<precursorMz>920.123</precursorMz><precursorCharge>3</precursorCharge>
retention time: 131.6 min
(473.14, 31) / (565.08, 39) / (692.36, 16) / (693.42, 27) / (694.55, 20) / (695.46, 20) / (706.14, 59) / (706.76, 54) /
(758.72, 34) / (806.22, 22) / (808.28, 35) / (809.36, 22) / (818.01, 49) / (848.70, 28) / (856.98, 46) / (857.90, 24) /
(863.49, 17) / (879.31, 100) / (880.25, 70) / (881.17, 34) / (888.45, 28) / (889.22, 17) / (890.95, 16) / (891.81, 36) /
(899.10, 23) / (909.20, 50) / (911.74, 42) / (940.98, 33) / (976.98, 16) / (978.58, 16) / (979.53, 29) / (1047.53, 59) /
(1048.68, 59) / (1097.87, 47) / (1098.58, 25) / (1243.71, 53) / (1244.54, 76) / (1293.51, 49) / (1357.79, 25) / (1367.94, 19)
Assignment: [TMT6plex]-YGDQWPAPVLNYM[Oxidation]VANEQYVR, high, 90%
Share of listed intensity explained: 29%
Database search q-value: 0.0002
Organism: Paratrimastix pyriformis
What each peak is: {"808.28": "y6", "978.58": "y8", "758.72": "y12(2+)", "891.81": "y15(2+)", "1047.53": "b7", "890.95": "b13(2+)", "565.08": "y4 or b3", "693.42": "b4 or y11-NH3(2+)", "879.31": "y7 or b5", "1097.87": "y18(2+) or b17(2+)", "809.36": "y6 iso1"}

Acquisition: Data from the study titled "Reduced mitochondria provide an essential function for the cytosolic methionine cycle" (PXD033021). Sampled organism(s): Paratrimastix pyriformis. Experimental condition: material: cells; tmt channels: differential centrifugation subcellular fractions (LOPIT). Proteins were digested with trypsin. Recorded with CID fragmentation (instrument: Orbitrap Fusion). MS2 resolution: low (0.5 m/z tolerance).